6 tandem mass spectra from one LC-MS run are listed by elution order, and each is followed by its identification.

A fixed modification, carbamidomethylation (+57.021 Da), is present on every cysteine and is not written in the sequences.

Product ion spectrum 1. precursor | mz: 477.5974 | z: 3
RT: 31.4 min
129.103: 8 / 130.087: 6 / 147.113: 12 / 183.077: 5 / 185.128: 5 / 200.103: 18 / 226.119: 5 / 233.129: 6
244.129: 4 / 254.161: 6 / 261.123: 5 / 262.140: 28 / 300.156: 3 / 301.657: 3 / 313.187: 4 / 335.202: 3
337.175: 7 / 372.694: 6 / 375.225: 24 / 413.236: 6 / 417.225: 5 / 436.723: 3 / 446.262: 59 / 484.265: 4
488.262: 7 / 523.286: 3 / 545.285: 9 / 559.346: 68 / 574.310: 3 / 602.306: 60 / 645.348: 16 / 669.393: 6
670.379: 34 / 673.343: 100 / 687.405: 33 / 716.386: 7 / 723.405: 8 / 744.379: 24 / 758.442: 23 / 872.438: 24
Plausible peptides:
1. RPYAGGAAQLALDK: 99%
Calculated mass: 1429.7678 Da
Bonds covered: 12 of 13
Peak assignments: [(129.103, "y1-H2O"), (130.087, "y1-NH3"), (147.113, "y1"), (185.128, "internal LA"), (200.103, "internal AQ"), (233.129, "internal PY-CO"), (244.129, "y2-H2O"), (254.161, "b2"), (261.123, "internal PY"), (262.140, "y2"), (300.156, "internal ALD"), (301.657, "b6²⁺"), (313.187, "internal AQL"), (335.202, "y6-H2O²⁺"), (337.175, "b7²⁺"), (372.694, "b8²⁺"), (375.225, "y3"), (417.225, "b3"), (436.723, "b9²⁺"), (446.262, "y4"), (484.265, "b10-H2O²⁺"), (488.262, "b4"), (545.285, "b5"), (559.346, "y5"), (574.310, "a6"), (602.306, "b6"), (645.348, "a7"), (669.393, "y6-H2O"), (670.379, "y6-NH3"), (673.343, "b7"), (687.405, "y6"), (716.386, "a8"), (744.379, "b8"), (758.442, "y7"), (872.438, "b9")]

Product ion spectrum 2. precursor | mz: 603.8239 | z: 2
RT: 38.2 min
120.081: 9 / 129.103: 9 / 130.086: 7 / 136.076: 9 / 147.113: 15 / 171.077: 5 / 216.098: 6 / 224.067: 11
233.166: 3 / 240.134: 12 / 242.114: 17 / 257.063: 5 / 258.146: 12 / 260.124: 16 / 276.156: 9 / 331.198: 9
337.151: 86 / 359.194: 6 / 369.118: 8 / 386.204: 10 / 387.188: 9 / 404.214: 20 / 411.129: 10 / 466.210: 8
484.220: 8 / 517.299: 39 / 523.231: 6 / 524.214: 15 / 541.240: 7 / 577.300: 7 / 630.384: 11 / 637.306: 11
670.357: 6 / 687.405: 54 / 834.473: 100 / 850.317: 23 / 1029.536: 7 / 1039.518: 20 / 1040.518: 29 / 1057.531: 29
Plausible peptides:
1. [Carbamyl]-LSEFGLIQEK: 99%
Calculated mass: 1205.6292 Da
Bonds covered: 7 of 9
Peak assignments: [(120.081, "immonium F"), (129.103, "a1"), (130.086, "y1-NH3"), (147.113, "y1"), (258.146, "y2-H2O"), (276.156, "y2"), (386.204, "y3-H2O"), (387.188, "y3-NH3"), (404.214, "y3"), (517.299, "y4"), (630.384, "y5"), (687.405, "y6"), (834.473, "y7")]

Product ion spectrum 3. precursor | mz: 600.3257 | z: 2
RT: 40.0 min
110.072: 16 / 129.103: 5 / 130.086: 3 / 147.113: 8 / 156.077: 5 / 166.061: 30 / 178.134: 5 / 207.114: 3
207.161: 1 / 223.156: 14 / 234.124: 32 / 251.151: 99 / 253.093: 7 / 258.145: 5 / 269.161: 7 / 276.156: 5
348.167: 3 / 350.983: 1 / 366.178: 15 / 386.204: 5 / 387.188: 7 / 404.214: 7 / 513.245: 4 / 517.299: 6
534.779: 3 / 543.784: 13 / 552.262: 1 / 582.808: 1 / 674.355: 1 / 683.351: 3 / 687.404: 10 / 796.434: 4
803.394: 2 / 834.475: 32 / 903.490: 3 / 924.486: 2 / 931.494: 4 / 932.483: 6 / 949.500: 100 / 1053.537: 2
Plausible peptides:
1. IHN[Deamidated]FGLIQEK: 99%
Calculated mass: 1198.6346 Da
Bonds covered: 8 of 9
Peak assignments: [(110.072, "immonium H"), (129.103, "y1-H2O"), (130.086, "y1-NH3"), (147.113, "y1"), (223.156, "a2"), (251.151, "b2"), (253.093, "internal HN[Deamidated]"), (258.145, "y2-H2O"), (276.156, "y2"), (348.167, "b3-H2O"), (366.178, "b3"), (386.204, "y3-H2O"), (387.188, "y3-NH3"), (404.214, "y3"), (513.245, "b4"), (517.299, "y4"), (534.779, "y9-H2O²⁺"), (543.784, "y9²⁺"), (552.262, "b5-H2O"), (683.351, "b6"), (687.404, "y6"), (796.434, "b7"), (834.475, "y7"), (931.494, "y8-H2O"), (949.500, "y8"), (1053.537, "b9")]

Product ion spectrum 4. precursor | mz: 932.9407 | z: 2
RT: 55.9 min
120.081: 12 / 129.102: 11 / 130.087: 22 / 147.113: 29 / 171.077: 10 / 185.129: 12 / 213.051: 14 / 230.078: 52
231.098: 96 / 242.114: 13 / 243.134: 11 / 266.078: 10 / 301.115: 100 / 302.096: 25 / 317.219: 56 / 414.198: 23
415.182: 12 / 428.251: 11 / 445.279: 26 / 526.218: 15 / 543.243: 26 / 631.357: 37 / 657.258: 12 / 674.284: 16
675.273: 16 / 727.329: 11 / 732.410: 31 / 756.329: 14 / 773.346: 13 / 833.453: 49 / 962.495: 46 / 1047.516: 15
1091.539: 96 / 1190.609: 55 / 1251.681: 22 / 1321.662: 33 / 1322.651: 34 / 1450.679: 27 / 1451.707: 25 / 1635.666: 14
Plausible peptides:
1. NDALEMVEETTWQGLK at M+1: 90%
Calculated mass: 1862.8720 Da
Bonds covered: 13 of 15
Peak assignments: [(129.102, "y1-H2O"), (130.087, "y1-NH3"), (147.113, "y1"), (185.129, "internal AL"), (213.051, "b2-NH3"), (230.078, "b2"), (231.098, "internal ET"), (243.134, "internal LE"), (301.115, "b3"), (317.219, "y3"), (414.198, "b4"), (428.251, "y4-NH3"), (445.279, "y4"), (526.218, "b5-NH3"), (543.243, "b5"), (631.357, "y5"), (657.258, "b6-NH3"), (674.284, "b6"), (732.410, "y6"), (756.329, "b7-NH3"), (773.346, "b7"), (833.453, "y7"), (962.495, "y8"), (1091.539, "y9"), (1190.609, "y10"), (1450.679, "y12")]

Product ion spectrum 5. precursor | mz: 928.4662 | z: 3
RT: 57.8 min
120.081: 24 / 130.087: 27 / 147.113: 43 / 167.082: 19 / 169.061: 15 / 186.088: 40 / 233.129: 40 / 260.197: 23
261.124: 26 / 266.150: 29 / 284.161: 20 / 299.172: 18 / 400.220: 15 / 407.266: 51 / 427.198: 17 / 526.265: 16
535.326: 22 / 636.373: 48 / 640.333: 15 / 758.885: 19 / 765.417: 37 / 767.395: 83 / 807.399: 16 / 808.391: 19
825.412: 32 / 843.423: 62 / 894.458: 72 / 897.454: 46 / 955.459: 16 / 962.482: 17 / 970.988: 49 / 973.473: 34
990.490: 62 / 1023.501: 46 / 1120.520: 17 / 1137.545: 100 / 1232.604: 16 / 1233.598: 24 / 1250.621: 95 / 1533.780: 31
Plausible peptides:
1. GQLTTDQVFPYPSVLNEEQ[Deamidated]TQFLK: 99%
Calculated mass: 2782.3701 Da
Bonds covered: 15 of 23
Peak assignments: [(120.081, "immonium F"), (130.087, "y1-NH3"), (147.113, "y1"), (169.061, "b2-NH3"), (186.088, "b2"), (233.129, "internal PY-CO"), (260.197, "y2"), (261.124, "internal PY"), (266.150, "internal PSV-H2O"), (284.161, "internal PSV"), (299.172, "b3"), (400.220, "b4"), (407.266, "y3"), (535.326, "y4"), (636.373, "y5"), (640.333, "internal PSVLNE"), (758.885, "y13-NH3²⁺"), (765.417, "y6"), (767.395, "y13²⁺"), (825.412, "b8-H2O"), (843.423, "b8"), (894.458, "y7"), (897.454, "y15²⁺"), (962.482, "y16-NH3²⁺"), (970.988, "y16²⁺"), (973.473, "b9-NH3"), (990.490, "b9"), (1023.501, "y8"), (1120.520, "y9-NH3"), (1137.545, "y9"), (1232.604, "b11-H2O")]

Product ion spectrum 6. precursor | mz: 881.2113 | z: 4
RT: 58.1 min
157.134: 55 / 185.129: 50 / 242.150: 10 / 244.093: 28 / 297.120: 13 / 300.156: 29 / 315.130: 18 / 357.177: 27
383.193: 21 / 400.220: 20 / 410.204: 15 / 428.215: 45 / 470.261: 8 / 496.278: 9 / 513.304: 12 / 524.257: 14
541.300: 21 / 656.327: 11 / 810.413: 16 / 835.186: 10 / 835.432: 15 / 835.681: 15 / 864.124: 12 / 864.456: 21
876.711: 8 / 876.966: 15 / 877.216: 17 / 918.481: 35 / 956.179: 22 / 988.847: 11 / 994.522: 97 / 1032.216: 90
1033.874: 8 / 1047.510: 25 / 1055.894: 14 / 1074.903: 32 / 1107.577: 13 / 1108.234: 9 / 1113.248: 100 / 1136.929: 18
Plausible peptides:
1. LADGAIDLYAMVVVLSRASRSLSEGHPTAQHEK: 90%
Calculated mass: 3520.8097 Da
Bonds covered: 11 of 32
Peak assignments: [(157.134, "a2"), (185.129, "b2"), (242.150, "internal GAI"), (244.093, "internal ADG"), (300.156, "b3"), (315.130, "internal ADGA"), (357.177, "b4"), (400.220, "a5"), (410.204, "b5-H2O"), (428.215, "b5"), (513.304, "a6"), (541.300, "b6"), (656.327, "b7"), (810.413, "y7"), (835.186, "y31⁴⁺"), (835.432, "y31⁴⁺ isotope"), (835.681, "y31⁴⁺ 2nd isotope"), (864.124, "y24³⁺"), (864.456, "y24³⁺ isotope"), (876.711, "p-H2O⁴⁺"), (876.966, "p-NH3⁴⁺"), (877.216, "p-NH3⁴⁺ isotope"), (918.481, "y25³⁺"), (956.179, "y26³⁺"), (994.522, "b29³⁺"), (1032.216, "y28³⁺"), (1055.894, "y29³⁺"), (1074.903, "y30³⁺"), (1113.248, "y31³⁺"), (1136.929, "y32³⁺")]

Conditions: Taxon: Homo sapiens. Digestion: trypsin. The method of fragmentation was HCD.